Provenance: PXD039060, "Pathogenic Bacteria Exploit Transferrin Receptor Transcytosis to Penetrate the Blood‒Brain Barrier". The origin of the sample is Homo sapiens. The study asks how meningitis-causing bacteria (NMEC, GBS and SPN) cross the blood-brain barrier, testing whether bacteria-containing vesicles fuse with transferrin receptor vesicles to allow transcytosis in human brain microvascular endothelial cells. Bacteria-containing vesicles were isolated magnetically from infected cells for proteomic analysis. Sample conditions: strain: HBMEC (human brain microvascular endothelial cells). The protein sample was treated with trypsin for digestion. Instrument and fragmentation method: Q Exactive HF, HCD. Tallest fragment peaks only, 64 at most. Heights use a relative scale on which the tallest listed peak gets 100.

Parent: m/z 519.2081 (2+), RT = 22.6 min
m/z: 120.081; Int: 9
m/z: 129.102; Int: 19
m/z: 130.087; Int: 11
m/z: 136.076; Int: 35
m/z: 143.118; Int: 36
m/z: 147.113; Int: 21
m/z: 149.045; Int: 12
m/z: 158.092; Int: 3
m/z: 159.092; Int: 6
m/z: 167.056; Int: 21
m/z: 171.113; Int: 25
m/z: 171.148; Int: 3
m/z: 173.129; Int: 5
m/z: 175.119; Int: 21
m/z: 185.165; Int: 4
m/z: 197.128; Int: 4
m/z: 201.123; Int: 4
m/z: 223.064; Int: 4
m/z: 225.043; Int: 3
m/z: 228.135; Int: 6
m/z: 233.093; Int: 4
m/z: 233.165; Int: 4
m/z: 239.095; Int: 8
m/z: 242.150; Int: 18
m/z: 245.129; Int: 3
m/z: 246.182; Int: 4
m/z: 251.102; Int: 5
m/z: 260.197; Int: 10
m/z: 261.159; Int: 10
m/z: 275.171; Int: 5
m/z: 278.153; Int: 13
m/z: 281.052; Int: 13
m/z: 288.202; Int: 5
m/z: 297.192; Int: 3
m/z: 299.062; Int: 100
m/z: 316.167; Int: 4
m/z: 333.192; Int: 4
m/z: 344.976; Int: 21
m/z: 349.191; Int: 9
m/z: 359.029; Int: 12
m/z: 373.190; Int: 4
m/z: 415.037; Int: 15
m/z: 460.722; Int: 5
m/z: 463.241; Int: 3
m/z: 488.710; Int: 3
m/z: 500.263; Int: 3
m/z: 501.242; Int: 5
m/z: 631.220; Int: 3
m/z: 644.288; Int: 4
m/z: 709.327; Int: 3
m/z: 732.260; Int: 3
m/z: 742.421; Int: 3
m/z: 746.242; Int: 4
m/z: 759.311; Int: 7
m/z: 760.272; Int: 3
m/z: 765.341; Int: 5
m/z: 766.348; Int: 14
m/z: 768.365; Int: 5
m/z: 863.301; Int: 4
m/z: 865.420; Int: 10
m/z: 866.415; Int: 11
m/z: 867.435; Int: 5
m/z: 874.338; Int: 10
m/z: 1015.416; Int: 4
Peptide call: YDDMAAAMK plus a sodium ion in place of a proton (+21.982 Da), site not determined 75%; or none of these 25%
Observed mass: 1036.402 Da
Matched peaks:
m/z: 120.081; Int: 9 ?
m/z: 129.102; Int: 19 y(1)-H2O
m/z: 130.087; Int: 11 y(1)-NH3
m/z: 136.076; Int: 35 Imm-Y
m/z: 143.118; Int: 36 ?
m/z: 147.113; Int: 21 y(1)
m/z: 149.045; Int: 12 ?
m/z: 158.092; Int: 3 ?
m/z: 159.092; Int: 6 ?
m/z: 167.056; Int: 21 ?
m/z: 171.113; Int: 25 ?
m/z: 171.148; Int: 3 ?
m/z: 173.129; Int: 5 ?
m/z: 175.119; Int: 21 ?
m/z: 185.165; Int: 4 ?
m/z: 197.128; Int: 4 ?
m/z: 201.123; Int: 4 ?
m/z: 223.064; Int: 4 ?
m/z: 225.043; Int: 3 ?
m/z: 228.135; Int: 6 ?
m/z: 233.093; Int: 4 ?
m/z: 233.165; Int: 4 ?
m/z: 239.095; Int: 8 ?
m/z: 242.150; Int: 18 ?
m/z: 245.129; Int: 3 ?
m/z: 246.182; Int: 4 ?
m/z: 251.102; Int: 5 a(2)
m/z: 260.197; Int: 10 ?
m/z: 261.159; Int: 10 ?
m/z: 275.171; Int: 5 ?
m/z: 278.153; Int: 13 y(2)
m/z: 281.052; Int: 13 ?
m/z: 288.202; Int: 5 ?
m/z: 297.192; Int: 3 ?
m/z: 299.062; Int: 100 ?
m/z: 316.167; Int: 4 ?
m/z: 333.192; Int: 4 ?
m/z: 344.976; Int: 21 ?
m/z: 349.191; Int: 9 y(3)
m/z: 359.029; Int: 12 ?
m/z: 373.190; Int: 4 ?
m/z: 415.037; Int: 15 ?
m/z: 460.722; Int: 5 ?
m/z: 463.241; Int: 3 ?
m/z: 488.710; Int: 3 ?
m/z: 500.263; Int: 3 ?
m/z: 501.242; Int: 5 ?
m/z: 631.220; Int: 3 ?
m/z: 644.288; Int: 4 ?
m/z: 709.327; Int: 3 ?
m/z: 732.260; Int: 3 ?
m/z: 742.421; Int: 3 ?
m/z: 746.242; Int: 4 ?
m/z: 759.311; Int: 7 y(7)
m/z: 760.272; Int: 3 ?
m/z: 765.341; Int: 5 ?
m/z: 766.348; Int: 14 ?
m/z: 768.365; Int: 5 ?
m/z: 863.301; Int: 4 ?
m/z: 865.420; Int: 10 ?
m/z: 866.415; Int: 11 ?
m/z: 867.435; Int: 5 ?
m/z: 874.338; Int: 10 y(8)
m/z: 1015.416; Int: 4 ?